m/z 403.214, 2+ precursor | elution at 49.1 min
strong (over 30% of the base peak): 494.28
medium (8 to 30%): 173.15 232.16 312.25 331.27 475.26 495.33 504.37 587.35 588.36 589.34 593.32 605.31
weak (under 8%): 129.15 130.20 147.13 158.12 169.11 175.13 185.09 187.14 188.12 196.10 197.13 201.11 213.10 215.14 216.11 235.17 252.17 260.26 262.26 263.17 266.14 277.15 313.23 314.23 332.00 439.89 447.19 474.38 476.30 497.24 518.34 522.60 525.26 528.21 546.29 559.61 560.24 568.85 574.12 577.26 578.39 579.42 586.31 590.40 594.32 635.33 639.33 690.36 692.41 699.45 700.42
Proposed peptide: DPVYVGR [99%]
Mods: none | Molecular formula: C36H56N10O11 | Monoisotopic mass: 804.4130 Da | Share of listed intensity explained: 55% | Backbone bonds with an ion: 5 of 6 | Protein match: Aspartate-semialdehyde dehydrogenase (asd, A0A150WRQ3) | Location: 291-297 | Precursor neutral mass: 804.413 Da | Residues the ladder does not order: D1-P2
Annotation:
m/z 175.13: y1
m/z 185.09: a2
m/z 213.10: b2
m/z 232.16: y2
m/z 312.25: b3
m/z 314.23: y3-17
m/z 331.27: y3
m/z 475.26: b4
m/z 494.28: y4
m/z 495.33: y4 iso1
m/z 593.32: y5
m/z 594.32: y5 iso1

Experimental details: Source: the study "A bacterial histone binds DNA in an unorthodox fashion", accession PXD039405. Sample conditions: organism: Bdellovibrio bacteriovorus; material: cells; extract: sucrose gradient top fraction (soluble cytosolic proteins); method: LTQ Orbitrap Velos, CID, 120 min stepped gradient. Proteins were digested with trypsin. Peptides were fragmented with CID. Fragments were measured at unit resolution, so match them within 0.5 m/z.